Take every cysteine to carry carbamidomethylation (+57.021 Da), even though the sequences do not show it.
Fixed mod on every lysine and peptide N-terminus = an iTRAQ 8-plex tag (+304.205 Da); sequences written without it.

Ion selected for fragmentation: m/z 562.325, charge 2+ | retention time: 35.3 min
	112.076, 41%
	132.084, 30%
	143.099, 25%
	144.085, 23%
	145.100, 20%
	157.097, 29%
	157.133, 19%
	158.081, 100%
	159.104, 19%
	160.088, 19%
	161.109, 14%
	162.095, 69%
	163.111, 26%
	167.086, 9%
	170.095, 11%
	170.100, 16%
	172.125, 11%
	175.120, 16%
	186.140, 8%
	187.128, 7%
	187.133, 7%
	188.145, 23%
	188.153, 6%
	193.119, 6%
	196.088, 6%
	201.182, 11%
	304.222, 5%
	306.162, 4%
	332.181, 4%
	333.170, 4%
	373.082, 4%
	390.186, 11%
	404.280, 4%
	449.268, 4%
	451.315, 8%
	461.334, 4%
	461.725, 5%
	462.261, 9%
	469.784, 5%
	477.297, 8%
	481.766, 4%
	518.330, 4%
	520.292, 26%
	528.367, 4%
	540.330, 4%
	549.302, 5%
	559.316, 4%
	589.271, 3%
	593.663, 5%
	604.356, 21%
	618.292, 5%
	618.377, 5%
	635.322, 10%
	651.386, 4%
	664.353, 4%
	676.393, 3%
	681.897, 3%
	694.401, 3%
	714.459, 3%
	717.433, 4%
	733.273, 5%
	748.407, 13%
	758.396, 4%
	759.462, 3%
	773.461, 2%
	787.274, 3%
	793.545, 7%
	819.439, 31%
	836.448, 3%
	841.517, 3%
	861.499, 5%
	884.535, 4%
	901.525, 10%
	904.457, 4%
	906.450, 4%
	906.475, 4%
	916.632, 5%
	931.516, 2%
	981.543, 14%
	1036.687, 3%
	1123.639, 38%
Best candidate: ALDLTMR
How sure: fairly confident
Lower-ranked matches: none
PTMs: only the fixed ones
Chemical formula: C41[13C]7H86N13[15N]O14S
Calculated mass: 1122.6374 Da
Backbone bonds with an ion: 6 of 6
From protein: Cytochrome b-c1 complex subunit 7 (Uqcrb, Q9D855)
Taxon: Mus musculus
Precursor neutral mass: 1122.635 Da
Order not shown by the fragments: none
Annotated peaks:
  520.292 y4
  604.356 b3
  175.120 y1
  748.407 y6
  390.186 y3-NH3
  635.322 y5
  618.292 y5-NH3
  717.433 b4
  461.334 a2
  306.162 y2
  931.516 b6-H2O

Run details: The biological material was derived from Mus musculus. Sample conditions: genotype: wild type; material: skeletal muscle; extract: bead-bound proteins from SOD1 pull-down. Protein digestion was performed with trypsin. These spectra were measured on 5800 TOF/TOF.